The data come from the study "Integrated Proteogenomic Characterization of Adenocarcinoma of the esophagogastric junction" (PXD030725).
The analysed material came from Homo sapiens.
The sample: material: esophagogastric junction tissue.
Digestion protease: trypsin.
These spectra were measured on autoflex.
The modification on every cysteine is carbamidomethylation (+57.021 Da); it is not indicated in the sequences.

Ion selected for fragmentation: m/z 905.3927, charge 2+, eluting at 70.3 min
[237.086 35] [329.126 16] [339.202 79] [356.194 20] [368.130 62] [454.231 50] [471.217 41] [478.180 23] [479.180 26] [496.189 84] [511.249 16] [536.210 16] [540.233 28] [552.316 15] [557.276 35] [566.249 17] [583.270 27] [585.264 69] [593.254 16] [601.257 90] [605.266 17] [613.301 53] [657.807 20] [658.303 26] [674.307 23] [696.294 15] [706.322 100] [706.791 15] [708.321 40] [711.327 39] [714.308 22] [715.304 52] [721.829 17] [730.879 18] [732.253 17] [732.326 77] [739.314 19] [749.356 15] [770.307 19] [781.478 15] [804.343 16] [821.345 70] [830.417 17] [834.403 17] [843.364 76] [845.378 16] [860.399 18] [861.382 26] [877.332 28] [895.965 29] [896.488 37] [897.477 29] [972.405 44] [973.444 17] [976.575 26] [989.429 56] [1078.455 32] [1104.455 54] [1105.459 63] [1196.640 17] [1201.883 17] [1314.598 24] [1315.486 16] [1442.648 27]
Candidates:
1. NLQDNFQEDPIQMSM 99%
Mods: none | Chemical formula: C75H116N20O28S2 | Mass error: -0.0 ppm | Share of listed intensity explained: 56% | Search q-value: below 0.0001 | Protein match: Signal transducer and activator of transcription 1-alpha/beta (STAT1, P42224) | Taxon: Homo sapiens | Measured neutral mass: 1808.771 Da | Specificity: one end was not made by the enzyme | Order not fixed by the main ion series: N1-Q3, P10-I11, S14-M15
Marked peaks:
- 237.086: y2 +SM
- 368.130: y3 +M
- 496.189: y4 +Q
- 706.322: y6 +PI
- 821.345: y7 +D
- 1078.455: y9 +QE
- 356.194: b3 +NLQ
- 471.217: b4 +D
- 585.264: b5 +N
- 732.326: b6 +F
- 860.399: b7 +Q
- 989.429: b8 +E
- 1104.455: b9 +D
- 1314.598: b11 +PI
- 1442.648: b12 +Q
- 478.180: y4-18
- 714.308: b6-18
- 715.304: b6-17
- 843.364: b7-17
- 972.405: b8-17
- 339.202: int. PIQ
- 454.231: int. DPIQ
- 557.276: int. PIQMS
- 1105.459: b9 13C